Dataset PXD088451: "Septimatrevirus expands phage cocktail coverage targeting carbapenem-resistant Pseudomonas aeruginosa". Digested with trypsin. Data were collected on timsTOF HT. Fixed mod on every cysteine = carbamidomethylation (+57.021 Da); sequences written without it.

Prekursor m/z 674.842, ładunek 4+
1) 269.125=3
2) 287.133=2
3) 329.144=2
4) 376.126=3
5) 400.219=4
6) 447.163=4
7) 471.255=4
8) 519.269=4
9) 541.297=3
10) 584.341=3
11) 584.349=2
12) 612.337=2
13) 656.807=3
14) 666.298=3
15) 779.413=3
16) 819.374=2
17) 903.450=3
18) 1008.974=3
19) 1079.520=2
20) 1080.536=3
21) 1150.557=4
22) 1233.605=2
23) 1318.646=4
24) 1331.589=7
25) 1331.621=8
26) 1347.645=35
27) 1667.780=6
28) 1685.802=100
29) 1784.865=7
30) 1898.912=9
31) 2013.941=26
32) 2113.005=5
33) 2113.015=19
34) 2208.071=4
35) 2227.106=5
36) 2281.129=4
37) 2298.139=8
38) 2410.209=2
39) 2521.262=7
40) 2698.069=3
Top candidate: ASQLALVDNVPTVRPGSDGHTYQDR (fairly high)
Bond coverage: 9 of 24 | Observed mass: 2695.339 Da | Residues the ladder does not order: A1-Q3, P11-G19, H20-R25
Annotated peaks: 269.125 (b3-H2O) | 287.133 (b3) | 329.144 (internal-VDN) | 400.219 (b4) | 471.255 (b5) | 584.341 (b6) | 819.374 (y6) | 1667.780 (y15-H2O) | 1685.802 (y15) | 1784.865 (y16) | 1898.912 (y17) | 2013.941 (y18) | 2113.005 (y19) | 2208.071 (y20-H2O) | 2410.209 (y22) | 2521.262 (y23-NH3)